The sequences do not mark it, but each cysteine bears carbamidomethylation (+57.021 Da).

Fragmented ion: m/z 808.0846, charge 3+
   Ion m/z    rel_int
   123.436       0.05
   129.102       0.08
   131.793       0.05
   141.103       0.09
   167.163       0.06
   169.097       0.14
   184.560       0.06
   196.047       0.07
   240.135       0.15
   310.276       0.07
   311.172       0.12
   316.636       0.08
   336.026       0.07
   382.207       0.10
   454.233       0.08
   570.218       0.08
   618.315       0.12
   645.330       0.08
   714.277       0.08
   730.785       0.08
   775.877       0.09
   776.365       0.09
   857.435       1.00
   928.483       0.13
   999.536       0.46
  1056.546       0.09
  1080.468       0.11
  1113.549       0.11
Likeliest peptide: KLSSMPVGGAAPAAAGGAAPAAAAAEEK (confidence 60%) / something else (confidence 40%)
Neutral mass: 2421.232 Da
Peak identities:
ion	m/z
y6	618.315
y9	857.435
y12	1056.546
y13	1113.549
b10	928.483
b11	999.536
y1-H2O	129.102
AP-CO internal	141.103
AP internal	169.097
AAP internal	240.135
PVGG internal	311.172
PVGGA internal	382.207

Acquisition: The study covers Spodoptera frugiperda and Trichoplusia ni. The sample: strain: High Five; material: cells; extract: tryptic peptides, high pH reversed-phase prefractionated; method: MaxQuant Andromeda peak list, HCD FTMS. Digestion: trypsin. Charge deconvolution was applied to those fragments whose charge was readable.